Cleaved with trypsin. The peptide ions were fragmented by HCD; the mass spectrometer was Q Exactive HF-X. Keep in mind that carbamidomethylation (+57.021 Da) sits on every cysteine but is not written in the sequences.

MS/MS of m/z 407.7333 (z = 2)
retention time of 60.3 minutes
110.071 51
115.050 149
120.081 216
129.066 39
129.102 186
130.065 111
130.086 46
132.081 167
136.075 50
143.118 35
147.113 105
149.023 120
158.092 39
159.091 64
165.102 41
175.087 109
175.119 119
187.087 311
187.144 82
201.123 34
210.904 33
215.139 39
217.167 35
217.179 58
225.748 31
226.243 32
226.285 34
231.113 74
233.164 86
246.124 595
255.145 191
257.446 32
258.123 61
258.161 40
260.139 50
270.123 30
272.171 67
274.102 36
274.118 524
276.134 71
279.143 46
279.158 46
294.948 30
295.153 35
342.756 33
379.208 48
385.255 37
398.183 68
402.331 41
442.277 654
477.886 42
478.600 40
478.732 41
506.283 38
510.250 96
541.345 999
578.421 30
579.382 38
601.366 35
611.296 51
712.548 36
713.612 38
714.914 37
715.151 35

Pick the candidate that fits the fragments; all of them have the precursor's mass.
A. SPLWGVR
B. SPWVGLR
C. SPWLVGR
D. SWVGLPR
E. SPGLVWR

D, which is SWVGLPR. Counting the matched b and y ions gives 1 for A, 1 for B, 1 for C, 6 for D and 1 for E.

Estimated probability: 98%
Explained peaks: y5 (541.345), y4 (442.277), a2 (246.124), b2 (274.118), y2-NH3 (255.145), y1 (175.119), y2 (272.171), W immonium (159.091), y1-NH3 (158.092), y3 (385.255)